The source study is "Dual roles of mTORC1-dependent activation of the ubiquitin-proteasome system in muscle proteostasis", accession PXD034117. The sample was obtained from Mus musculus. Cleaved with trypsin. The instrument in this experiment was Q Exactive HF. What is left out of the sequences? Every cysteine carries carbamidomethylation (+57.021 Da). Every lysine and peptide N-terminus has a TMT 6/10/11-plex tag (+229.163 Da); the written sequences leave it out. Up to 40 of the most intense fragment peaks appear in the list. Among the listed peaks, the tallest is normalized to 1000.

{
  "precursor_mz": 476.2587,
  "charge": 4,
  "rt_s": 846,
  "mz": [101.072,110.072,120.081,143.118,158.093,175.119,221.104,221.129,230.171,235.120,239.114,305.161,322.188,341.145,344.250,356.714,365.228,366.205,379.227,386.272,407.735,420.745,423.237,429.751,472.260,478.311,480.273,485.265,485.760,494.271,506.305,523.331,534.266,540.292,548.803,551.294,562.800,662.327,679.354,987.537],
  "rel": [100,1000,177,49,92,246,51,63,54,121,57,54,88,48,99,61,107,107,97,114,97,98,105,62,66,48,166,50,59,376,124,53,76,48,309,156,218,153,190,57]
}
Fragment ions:
101.072: immonium Q
110.072: immonium H
120.081: immonium F
158.093: y(1)-NH3
175.119: y(1)
221.104: int. HT-H2O
230.171: cleaved tag
235.120: int. HP
239.114: int. HT
305.161: y(2)-NH3
322.188: y(2)
379.227: b(4)²⁺
386.272: b(1)
420.745: b(5)-H2O²⁺
423.237: y(3)
429.751: b(5)²⁺
485.265: b(6)-H2O²⁺
485.760: b(6)-NH3²⁺
494.271: b(6)²⁺
506.305: b(2)-NH3
523.331: b(2)
534.266: y(4)-NH3
551.294: y(4)
562.800: b(7)²⁺
662.327: y(5)-NH3
679.354: y(5)
987.537: b(6)
Possible peptides:
* RHPHTEHVQQTFR - 0.99
Modifications: only the fixed ones
Chemical formula: C80[13C]4H129N28[15N]O22
Precursor error: +4.5 ppm
Explained intensity: 76%
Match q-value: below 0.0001
Species: Mus musculus
Residues the ladder does not order: P3-H4